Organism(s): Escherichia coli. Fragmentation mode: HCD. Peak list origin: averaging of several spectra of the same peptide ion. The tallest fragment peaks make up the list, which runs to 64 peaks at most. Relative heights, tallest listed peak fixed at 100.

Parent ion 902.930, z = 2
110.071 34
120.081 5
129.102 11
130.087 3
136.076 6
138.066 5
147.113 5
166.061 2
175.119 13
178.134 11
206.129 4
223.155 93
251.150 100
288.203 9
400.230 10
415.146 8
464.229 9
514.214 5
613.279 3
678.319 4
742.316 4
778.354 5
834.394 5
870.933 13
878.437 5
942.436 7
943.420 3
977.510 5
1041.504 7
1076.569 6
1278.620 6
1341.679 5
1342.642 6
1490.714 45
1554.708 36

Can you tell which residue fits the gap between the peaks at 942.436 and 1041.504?
The spacing of 99.068 matches valine (V), whose residue mass is 99.068.

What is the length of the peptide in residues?
Its length is 16 residues.

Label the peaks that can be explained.
| m/z | ion |
|---|---|
| 175.119 | y1 |
| 464.229 | y4 |
| 742.316 | y6 |
| 942.436 | y8 |
| 1041.504 | y9 |
| 1342.642 | y12 |
| 1554.708 | y14 |
| 834.394 | y15^2 |
| 251.150 | b2 |
| 400.230 | y4-64 |
| 678.319 | y6-64 |
| 878.437 | y8-64 |
| 977.510 | y9-64 |
| 1076.569 | y10-64 |
| 1278.620 | y12-64 |
| 1490.714 | y14-64 |
| 223.155 | a2 |
| 870.933 | prec-64^2 |
| 415.146 | internal PDSD |
| 514.214 | internal PDSDV |
| 613.279 | internal PDSDVV |
| 110.071 | H immonium |
| 136.076 | Y immonium |

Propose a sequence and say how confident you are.
HLPDSDVVSIYDAAM[Oxidation]R
Conf.: near certain, 99%

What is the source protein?
Aconitate hydratase A (acnA, P25516), residues 741 to 756.

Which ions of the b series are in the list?
b2.

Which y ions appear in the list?
y1, y4, y6, y8, y9, y12, y14 and y15.